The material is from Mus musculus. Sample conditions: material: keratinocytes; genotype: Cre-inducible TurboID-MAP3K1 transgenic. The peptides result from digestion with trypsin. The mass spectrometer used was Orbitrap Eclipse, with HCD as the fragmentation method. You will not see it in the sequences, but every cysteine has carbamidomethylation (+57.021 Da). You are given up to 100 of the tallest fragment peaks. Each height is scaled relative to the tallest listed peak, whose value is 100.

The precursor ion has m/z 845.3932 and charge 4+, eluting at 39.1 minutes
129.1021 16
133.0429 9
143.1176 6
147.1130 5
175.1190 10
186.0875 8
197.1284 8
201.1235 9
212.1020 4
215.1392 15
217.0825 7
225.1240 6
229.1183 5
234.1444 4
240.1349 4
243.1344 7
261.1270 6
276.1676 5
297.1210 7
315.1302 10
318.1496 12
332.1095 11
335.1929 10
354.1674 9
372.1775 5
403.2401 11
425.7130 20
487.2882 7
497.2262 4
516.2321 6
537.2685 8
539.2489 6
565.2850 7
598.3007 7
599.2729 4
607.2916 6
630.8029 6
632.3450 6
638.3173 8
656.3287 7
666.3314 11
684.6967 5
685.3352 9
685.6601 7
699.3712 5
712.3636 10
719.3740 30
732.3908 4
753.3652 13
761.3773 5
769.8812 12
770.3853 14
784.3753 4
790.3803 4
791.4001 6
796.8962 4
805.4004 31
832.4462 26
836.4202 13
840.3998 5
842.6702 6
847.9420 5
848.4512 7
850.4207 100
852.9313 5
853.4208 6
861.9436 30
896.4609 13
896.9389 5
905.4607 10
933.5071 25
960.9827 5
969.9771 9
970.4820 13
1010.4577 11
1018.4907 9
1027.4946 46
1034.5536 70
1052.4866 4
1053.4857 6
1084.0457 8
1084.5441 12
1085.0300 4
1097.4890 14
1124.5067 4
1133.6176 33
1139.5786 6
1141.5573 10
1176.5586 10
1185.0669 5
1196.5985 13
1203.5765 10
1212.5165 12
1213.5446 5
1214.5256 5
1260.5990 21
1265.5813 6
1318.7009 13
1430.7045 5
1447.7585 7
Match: KTEKPDQDRDPIDALSEDLDSCPSTTETSK (confident, 99%)
Modified residues: only the fixed ones | Formula: C137H224N38O59S | Calculated monoisotopic mass: 3377.5417 Da | Backbone bonds with an ion: 20 of 29 | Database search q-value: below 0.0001 | Neutral mass: 3377.544 Da
Matched peaks:
y1	147.1130
y2	234.1444
y3	335.1929
y5	565.2850
y6	666.3314
y7	753.3652
y8	850.4207
y8++	425.7130
y9	1010.4577
y10	1097.4890
y11	1212.5165
b4	487.2882
b6	699.3712
b10++	607.2916
b12++	712.3636
b13++	769.8812
b14++	805.4004
b14+++	537.2685
b15++	861.9436
b16++	905.4607
b17++	969.9771
b18++	1027.4946
b18+++	685.3352
b19++	1084.0457
b20++	1141.5573
b20+++	761.3773
b21++	1185.0669
b21+++	790.3803
y1-H2O	129.1021
y9-NH3++	497.2262
b10-H2O++	598.3007
b14-NH3++	796.8962
b15-H2O++	852.9313
b15-NH3++	853.4208
b16-H2O++	896.4609
b16-NH3++	896.9389
b17-H2O++	960.9827
b18-H2O++	1018.4907
b21-NH3++	1176.5586
internal-LS	201.1235
internal-SE	217.0825
internal-ID	229.1183
internal-SED	332.1095
internal-PSTTE	516.2321
imm. C(cam)	133.0429
b13++ M+1	770.3853
b17++ M+1	970.4820
b19++ M+1	1084.5441
Looks chimeric with: ELEGQVTTLSQEVTR, charge 2, m/z 845.44; its peaks: y1 175.1190, b2 243.1344, y2 276.1676, b3 372.1775, y5 632.3450, b6 656.3287, y6 719.3740, y8 933.5071, y9 1034.5536, y10 1133.6176, y12 1318.7009